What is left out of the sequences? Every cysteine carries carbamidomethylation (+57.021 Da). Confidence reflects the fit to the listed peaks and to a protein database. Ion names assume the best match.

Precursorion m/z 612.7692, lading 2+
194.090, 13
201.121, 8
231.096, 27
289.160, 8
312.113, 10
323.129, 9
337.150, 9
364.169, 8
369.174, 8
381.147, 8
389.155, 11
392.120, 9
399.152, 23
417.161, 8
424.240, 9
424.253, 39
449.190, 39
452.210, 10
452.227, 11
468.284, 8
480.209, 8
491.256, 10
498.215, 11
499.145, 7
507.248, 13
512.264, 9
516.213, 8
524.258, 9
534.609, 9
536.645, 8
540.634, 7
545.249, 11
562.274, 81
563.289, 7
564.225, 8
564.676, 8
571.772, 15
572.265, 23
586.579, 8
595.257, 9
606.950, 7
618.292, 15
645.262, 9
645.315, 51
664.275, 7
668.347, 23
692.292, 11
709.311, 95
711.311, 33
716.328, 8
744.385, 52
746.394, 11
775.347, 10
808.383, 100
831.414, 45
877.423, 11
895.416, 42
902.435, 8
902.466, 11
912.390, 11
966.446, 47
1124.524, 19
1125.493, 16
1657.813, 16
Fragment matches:
289.160 → y2
449.190 → y3
562.274 → y4
709.311 → y5
808.383 → y6
895.416 → y7
966.446 → y8
417.161 → b4
545.249 → y4-NH3
645.315 → y5-CH4SO
692.292 → y5-NH3
831.414 → y7-CH4SO
312.113 → b3-H2O
399.152 → b4-H2O
498.215 → b5-H2O
645.262 → b6-H2O
231.096 → a2
Interpretation: EEASVM[Oxidation]LCNR
Estimated probability: 99%
Calculated monoisotopic mass: 1223.5275 Da; Share of listed intensity explained: 51%; Order not shown by the fragments: N9-R10

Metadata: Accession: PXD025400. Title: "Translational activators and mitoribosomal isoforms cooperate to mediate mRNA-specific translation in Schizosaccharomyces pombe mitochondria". Sample organism: Schizosaccharomyces pombe 927. Experimental condition: material: mitochondria; extract: anti-cMyc immunoprecipitate. The digestion used trypsin. Spectrometer: timsTOF Pro.